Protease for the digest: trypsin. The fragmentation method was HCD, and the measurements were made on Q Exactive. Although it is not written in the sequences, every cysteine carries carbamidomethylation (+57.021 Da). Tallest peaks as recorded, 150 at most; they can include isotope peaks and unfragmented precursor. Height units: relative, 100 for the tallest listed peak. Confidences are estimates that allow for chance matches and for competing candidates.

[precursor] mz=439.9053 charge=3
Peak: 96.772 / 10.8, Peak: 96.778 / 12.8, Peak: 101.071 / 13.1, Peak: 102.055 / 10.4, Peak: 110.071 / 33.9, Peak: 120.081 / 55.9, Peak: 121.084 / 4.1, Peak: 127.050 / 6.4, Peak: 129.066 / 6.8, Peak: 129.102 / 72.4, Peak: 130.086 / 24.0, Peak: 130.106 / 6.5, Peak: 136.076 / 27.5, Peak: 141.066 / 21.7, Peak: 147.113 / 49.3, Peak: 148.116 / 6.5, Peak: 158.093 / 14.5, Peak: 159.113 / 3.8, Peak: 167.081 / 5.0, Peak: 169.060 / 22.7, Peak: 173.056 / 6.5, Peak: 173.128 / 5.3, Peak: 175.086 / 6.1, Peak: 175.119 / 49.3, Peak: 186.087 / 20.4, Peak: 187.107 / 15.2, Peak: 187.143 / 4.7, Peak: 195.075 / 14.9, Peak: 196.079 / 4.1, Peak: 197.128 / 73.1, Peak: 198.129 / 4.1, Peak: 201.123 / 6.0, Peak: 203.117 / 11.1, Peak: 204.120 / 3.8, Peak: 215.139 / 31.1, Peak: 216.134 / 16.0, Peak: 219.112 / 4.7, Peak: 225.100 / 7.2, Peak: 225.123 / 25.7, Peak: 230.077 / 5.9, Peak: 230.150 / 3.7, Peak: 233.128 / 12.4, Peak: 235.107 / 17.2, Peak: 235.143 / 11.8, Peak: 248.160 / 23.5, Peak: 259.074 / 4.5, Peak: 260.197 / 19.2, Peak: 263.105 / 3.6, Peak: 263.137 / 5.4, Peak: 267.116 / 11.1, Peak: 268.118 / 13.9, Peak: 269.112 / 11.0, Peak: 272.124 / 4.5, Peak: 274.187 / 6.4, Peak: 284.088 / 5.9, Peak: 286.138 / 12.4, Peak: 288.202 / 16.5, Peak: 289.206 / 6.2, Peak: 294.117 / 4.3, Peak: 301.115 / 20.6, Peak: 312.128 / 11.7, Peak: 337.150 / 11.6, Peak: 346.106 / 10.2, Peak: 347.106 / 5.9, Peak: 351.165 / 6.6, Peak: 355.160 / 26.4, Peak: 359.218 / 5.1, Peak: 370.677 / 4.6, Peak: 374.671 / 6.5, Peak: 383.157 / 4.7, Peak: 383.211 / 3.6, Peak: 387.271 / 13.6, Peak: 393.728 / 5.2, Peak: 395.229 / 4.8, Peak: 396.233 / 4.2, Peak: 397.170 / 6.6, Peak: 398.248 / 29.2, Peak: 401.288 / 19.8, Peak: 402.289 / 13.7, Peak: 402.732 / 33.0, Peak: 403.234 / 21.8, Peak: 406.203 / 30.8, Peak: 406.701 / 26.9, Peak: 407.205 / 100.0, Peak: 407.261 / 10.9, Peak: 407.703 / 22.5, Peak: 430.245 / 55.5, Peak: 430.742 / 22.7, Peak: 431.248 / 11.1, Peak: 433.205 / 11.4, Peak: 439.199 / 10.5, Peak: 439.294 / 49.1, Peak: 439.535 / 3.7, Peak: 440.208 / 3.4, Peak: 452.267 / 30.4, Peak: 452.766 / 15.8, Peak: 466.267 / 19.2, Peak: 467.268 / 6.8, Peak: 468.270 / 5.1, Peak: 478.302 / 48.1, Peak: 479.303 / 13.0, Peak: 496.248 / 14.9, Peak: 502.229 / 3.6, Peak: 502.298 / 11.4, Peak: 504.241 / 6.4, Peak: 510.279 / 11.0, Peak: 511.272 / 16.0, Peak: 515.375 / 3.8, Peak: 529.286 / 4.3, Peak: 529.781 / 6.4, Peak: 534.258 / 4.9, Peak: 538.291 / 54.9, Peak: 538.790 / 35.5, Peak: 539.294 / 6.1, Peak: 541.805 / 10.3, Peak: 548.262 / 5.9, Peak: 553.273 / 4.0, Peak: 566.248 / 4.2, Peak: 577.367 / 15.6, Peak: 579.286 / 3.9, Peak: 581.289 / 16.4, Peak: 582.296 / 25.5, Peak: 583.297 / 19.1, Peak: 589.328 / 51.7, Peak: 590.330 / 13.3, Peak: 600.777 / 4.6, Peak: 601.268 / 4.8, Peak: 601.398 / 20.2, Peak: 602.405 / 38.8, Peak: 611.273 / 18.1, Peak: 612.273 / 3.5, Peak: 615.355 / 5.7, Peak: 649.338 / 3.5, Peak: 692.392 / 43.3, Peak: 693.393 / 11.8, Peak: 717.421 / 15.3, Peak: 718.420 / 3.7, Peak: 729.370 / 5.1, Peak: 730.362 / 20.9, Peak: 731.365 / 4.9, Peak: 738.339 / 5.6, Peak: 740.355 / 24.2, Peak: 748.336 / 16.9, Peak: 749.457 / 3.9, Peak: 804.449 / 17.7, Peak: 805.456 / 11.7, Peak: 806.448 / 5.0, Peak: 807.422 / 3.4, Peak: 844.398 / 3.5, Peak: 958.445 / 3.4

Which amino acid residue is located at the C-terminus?
R, that is, arginine.

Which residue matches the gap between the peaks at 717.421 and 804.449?
Spacing 87.028 -> serine (S), residue mass 87.032.

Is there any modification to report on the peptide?
No.

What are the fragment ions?
102.055 a1 | 158.093 y1-NH3 | 175.119 y1 | 215.139 a2 | 225.123 b2-H2O | 272.124 internal-GDV | 274.187 y2 | 286.138 internal-LGD | 359.218 y6 2+ | 387.271 y3 | 393.728 y7-H2O 2+ | 397.170 b4-H2O | 402.732 y7 2+ | 403.234 y7 2+ 13C | 452.267 y8 2+ | 452.766 y8 2+ 13C | 496.248 b5-H2O | 502.298 y4 | 529.286 y10-H2O 2+ | 529.781 y10-NH3 2+ | 538.291 y10 2+ | 538.790 y10 2+ 13C | 539.294 y10 2+ 13C2 | 589.328 y5 | 590.330 y5 13C | 717.421 y6 | 718.420 y6 13C | 729.370 b7 | 804.449 y7 | 805.456 y7 13C

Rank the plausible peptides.
ELGDVSKSDLVR (prob. 99%)

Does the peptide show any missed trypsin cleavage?
1 skipped, after K7.

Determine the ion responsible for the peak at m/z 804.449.
The peak at m/z 804.449 belongs to y7, i.e. the last 7 residues (SKSDLVR), charge 1+.